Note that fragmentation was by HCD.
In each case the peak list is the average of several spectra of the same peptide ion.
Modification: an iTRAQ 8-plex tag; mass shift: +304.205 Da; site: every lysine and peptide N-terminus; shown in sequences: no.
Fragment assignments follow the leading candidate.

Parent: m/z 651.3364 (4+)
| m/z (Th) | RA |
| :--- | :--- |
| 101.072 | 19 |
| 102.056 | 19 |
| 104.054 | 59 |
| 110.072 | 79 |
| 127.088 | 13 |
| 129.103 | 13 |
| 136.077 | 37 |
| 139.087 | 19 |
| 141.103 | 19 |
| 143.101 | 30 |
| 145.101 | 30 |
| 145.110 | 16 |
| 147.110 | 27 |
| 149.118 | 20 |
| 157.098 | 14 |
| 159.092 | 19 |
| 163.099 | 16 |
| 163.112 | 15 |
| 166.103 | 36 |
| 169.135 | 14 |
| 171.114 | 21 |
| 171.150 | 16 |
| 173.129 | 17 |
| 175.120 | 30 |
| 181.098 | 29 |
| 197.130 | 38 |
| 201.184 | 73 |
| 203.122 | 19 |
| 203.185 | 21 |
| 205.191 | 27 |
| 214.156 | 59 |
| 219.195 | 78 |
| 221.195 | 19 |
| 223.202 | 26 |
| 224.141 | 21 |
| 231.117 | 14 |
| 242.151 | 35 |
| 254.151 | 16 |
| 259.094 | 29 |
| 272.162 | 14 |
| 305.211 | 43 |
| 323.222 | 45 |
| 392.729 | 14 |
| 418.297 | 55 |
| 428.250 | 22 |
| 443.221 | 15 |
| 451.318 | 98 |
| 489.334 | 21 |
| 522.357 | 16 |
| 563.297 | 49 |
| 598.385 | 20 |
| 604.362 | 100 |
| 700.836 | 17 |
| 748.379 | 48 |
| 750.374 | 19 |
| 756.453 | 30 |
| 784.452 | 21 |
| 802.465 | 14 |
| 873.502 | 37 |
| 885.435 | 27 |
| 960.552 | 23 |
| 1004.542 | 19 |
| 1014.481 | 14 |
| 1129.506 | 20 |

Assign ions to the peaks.
  175.120 y1
  563.297 y4
  748.379 y6
  885.435 y7
  443.221 y7^2
  1014.481 y8
  1129.506 y9
  700.836 y12^2
  750.374 y13^2
  418.297 b1
  489.334 b2
  604.362 b3
  802.465 b5
  873.502 b6
  1004.542 b7
  784.452 b5-H2O
  254.151 internal VAT-H2O
  272.162 internal VAT
  101.072 immonium Q
  102.056 immonium E
  104.054 immonium M
  110.072 immonium H
  136.077 immonium Y
  305.211 tag ion

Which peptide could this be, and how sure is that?
LADPTAMVVATVDEHGQPYQR
How sure: 99%

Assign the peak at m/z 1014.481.
The m/z 1014.481 peak is y8, meaning the last 8 residues (EHGQPYQR), charge 1+.

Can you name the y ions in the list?
y1, y4, y6, y7, y8, y9, y12 and y13.

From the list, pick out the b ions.
b1, b2, b3, b5, b6 and b7.